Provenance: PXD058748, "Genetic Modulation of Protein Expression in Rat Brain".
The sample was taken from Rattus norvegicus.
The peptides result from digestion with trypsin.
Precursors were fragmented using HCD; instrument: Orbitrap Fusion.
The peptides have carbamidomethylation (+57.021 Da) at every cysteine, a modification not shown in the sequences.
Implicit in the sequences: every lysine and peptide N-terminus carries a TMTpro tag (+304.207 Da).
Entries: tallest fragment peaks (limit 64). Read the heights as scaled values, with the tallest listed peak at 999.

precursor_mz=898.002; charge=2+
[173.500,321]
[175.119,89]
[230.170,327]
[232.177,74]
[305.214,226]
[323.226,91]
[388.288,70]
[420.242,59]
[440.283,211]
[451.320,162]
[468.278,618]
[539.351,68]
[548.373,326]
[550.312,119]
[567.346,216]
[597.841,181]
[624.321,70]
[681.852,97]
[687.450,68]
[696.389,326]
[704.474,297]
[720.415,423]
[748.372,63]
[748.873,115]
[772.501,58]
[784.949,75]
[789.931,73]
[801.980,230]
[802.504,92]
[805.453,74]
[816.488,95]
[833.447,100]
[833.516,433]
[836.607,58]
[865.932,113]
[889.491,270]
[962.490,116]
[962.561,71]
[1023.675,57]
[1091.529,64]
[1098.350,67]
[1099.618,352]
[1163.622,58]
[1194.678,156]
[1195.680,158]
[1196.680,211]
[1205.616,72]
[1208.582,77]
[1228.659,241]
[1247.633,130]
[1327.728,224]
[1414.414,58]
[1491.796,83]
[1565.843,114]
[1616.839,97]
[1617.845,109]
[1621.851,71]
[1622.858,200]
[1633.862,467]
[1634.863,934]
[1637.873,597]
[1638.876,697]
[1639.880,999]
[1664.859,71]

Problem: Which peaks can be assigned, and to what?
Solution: 451.320: y1+, 548.373: y2+, 704.474: y3+, 833.516: y4+, 962.561: y5+, 1099.618: y6+, 550.312: y6++, 1228.659: y7+, 1327.728: y8+, 468.278: b1+, 567.346: b2+, 696.389: b3+, 833.447: b4+, 962.490: b5+, 1091.529: b6+, 1247.633: b7+, 624.321: b7++, 687.450: y3-NH3+, 816.488: y4-NH3+, 440.283: a1+, 539.351: a2+, 805.453: a4+, 889.491: precursor-NH3++, 305.214: intact tag

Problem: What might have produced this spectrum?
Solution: YVEHEERPK
Confidence: confident
Runners-up: -

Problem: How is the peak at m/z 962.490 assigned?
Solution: At m/z 962.490: b5+, corresponding to the first 5 residues (YVEHE), charge 1+.